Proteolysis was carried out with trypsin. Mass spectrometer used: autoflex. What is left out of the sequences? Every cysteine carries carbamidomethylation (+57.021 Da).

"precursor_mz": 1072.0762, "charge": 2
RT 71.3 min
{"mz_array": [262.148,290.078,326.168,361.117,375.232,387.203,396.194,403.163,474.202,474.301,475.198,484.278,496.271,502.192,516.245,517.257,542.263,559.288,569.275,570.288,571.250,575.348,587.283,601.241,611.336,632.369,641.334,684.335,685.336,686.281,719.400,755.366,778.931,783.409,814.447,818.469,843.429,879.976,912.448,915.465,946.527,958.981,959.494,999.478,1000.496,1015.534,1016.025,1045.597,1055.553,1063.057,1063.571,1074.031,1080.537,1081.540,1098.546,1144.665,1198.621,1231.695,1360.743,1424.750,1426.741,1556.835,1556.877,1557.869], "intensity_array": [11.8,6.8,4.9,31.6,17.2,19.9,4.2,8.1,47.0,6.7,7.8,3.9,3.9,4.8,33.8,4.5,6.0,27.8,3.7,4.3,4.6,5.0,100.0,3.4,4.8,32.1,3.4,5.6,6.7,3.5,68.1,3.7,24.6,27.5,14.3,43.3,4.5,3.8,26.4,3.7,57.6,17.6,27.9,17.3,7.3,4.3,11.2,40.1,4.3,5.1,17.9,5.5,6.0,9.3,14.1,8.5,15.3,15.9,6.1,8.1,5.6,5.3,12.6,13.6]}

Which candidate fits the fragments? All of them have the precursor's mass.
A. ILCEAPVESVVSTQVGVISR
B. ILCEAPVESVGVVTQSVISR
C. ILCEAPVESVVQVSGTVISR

Option C.

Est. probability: 0.99
Assignments: y2 (262.15), y3 (375.23), y4 (474.30), y5 (575.35), y6 (632.37), y7 (719.40), y8 (818.47), y9 (946.53), y10 (1045.60), y11 (1144.67), y12 (1231.70), y13 (1360.74), y15 (1556.88), y15²⁺ (778.93), y16²⁺ (814.45), y18²⁺ (958.98), y19²⁺ (1015.53), b3 (387.20), b4 (516.25), b5 (587.28), b6 (684.34), b7 (783.41), b8 (912.45), b9 (999.48), b10 (1098.55), b13 (1424.75), b5-H2O (569.28), b10-H2O (1080.54), a5 (559.29), parent-H2O²⁺ (1063.06), internal CE (290.08), internal PVE (326.17), internal CEA (361.12), internal LCE (403.16), internal LCEA (474.20), internal PVESVV (611.34), y15+i (1557.87)